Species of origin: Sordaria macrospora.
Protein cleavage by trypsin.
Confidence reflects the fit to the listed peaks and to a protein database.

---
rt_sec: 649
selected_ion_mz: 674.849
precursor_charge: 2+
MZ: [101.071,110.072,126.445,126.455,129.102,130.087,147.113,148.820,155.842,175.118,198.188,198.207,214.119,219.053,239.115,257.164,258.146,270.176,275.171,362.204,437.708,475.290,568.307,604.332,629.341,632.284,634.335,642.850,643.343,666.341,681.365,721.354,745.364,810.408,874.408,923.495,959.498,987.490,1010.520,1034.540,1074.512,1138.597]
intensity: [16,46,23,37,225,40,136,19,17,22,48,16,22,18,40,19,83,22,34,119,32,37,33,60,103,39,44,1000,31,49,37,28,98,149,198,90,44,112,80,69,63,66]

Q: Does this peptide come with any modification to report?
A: Yep: oxidation on M1.

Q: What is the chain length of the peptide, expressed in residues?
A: Its length is 11 residues.

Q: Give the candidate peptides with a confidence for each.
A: M(+15.99)REQAIELSQK
Conf.: very high
Next best: n/a

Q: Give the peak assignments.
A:
y1	147.11
y2	275.17
y3	362.20
y4	475.29
y5	604.33
b5	632.28
b6	745.36
b7	874.41
b7(2+)	437.71
b8	987.49
b9	1074.51
y1-H2O	129.10
y1-NH3	130.09
y2-NH3	258.15
b6-CH4SO	681.37
b7-CH4SO	810.41
b8-CH4SO	923.50
a8	959.50
parent-CH4SO(2+)	642.85
parent-NH3(2+)	666.34
immonium Q	101.07

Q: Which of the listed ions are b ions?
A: b5, b6, b7, b8 and b9.

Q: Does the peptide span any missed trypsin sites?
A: Missed cleavage count: 1; located after R2.